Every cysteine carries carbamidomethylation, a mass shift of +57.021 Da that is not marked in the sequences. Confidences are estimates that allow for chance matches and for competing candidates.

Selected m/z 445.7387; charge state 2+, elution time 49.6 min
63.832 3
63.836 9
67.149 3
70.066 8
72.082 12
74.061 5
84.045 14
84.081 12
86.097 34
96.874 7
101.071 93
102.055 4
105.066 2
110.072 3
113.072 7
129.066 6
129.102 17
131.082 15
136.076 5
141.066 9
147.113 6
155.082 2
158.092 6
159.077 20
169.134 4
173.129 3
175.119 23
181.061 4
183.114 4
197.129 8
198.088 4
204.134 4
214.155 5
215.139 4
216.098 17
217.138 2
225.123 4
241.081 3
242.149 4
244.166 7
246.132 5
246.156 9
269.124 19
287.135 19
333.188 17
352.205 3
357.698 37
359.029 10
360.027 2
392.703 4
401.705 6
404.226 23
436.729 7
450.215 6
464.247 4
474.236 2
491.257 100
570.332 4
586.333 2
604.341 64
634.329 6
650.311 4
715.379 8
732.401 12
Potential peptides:
1. ASQLSASAR 99%
Molecular formula: C35H63N13O14 | Precursor mass error: +1.2 ppm | Bonds covered: 7 of 8 | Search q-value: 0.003 | Cleavage: one end was not made by the enzyme | Order not fixed by the main ion series: A1-S2
Peak labels: 84.045 is imm Q-NH3, 86.097 is imm L/I, 101.071 is imm Q, 131.082 is a2, 141.066 is b2-H2O, 158.092 is y1-NH3, 159.077 is b2, 175.119 is y1, 198.088 is internal-SQ-H2O, 214.155 is internal-QL-CO, 216.098 is internal-SQ, 242.149 is internal-QL, 246.132 is y5++, 246.156 is y2, 269.124 is b3-H2O, 287.135 is b3, 333.188 is y3, 357.698 is y7-H2O++, 401.705 is y8-NH3++, 404.226 is y4, 436.729 is precursor-H2O++, 474.236 is y5-NH3, 491.257 is y5, 586.333 is y6-H2O, 604.341 is y6, 715.379 is y7-NH3, 732.401 is y7

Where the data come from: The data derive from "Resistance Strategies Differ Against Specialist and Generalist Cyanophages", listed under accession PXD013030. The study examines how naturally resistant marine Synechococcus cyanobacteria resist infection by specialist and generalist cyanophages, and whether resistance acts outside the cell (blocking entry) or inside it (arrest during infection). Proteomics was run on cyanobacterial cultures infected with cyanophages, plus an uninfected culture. The sample: organism: Synechococcus; treatment: cyanophage infection. Enzymatic digestion was performed using trypsin. MS2 spectra: HCD, acquired on Q Exactive.